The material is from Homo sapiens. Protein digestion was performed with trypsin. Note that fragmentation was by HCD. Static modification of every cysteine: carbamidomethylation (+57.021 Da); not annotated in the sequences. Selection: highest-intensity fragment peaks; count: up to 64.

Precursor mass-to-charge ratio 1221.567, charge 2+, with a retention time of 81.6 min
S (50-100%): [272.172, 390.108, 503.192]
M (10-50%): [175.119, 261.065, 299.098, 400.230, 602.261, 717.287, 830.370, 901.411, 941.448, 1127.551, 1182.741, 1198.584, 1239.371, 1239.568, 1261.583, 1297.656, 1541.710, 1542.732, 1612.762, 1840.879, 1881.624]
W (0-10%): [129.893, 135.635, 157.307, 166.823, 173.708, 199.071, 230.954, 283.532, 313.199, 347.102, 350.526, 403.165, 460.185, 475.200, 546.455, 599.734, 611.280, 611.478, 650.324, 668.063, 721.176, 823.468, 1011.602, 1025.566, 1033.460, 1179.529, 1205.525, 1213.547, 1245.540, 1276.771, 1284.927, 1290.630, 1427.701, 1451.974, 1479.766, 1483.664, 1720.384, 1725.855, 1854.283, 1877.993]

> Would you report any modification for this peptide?
Yes, it bears carbamylation on the N-terminus.

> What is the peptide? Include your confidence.
(+43.01)-GCELVDLADEVASVYQSYQPR
Chance of being right: 99%

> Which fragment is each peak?
175.12 y1, 272.17 y2, 400.23 y3, 650.32 y5, 941.45 y7, 1127.55 y9, 1198.58 y10, 1297.66 y11, 1541.71 y13, 1612.76 y14, 1725.86 y15, 1840.88 y16, 261.07 b2, 390.11 b3, 503.19 b4, 602.26 b5, 717.29 b6, 830.37 b7, 901.41 b8, 1483.66 b14-18, 475.20 a4, 403.17 internal CEL